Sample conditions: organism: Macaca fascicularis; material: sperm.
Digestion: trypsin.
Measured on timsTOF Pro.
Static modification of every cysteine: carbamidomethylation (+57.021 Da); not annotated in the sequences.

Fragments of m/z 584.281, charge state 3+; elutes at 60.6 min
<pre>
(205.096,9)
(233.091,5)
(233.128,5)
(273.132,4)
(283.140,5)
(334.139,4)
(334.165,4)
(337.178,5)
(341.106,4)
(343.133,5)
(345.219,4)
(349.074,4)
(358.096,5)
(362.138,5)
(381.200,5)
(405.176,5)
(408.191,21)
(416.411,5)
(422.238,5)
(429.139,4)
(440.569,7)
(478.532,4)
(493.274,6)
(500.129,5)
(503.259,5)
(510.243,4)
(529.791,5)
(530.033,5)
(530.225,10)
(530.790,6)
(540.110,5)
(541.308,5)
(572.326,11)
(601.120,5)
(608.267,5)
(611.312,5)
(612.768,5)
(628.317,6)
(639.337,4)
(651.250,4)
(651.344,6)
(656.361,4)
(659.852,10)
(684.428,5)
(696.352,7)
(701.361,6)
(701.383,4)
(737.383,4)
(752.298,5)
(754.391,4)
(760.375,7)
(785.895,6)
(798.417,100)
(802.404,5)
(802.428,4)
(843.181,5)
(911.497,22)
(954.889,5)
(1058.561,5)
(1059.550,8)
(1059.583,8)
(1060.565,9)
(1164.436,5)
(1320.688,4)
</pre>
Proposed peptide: TMEAPYFLPEHIFR
Chance of being right: 90%
Modified residues: none
Molecular formula: C83H119N19O21S
Explained intensity: 47%
Observed mass: 1749.821 Da
Residues whose order the peaks leave open: T1-M2, H11-R14
Peak annotations: 572.326 y4; 701.383 y5; 798.417 y6; 911.497 y7; 1058.561 y8; 529.791 y8^2; 611.312 y9^2; 659.852 y10^2; 233.091 b2; 362.138 b3; 530.225 b5; 651.344 y10-NH3^2; 205.096 a2; 334.139 a3; 408.191 internal PYF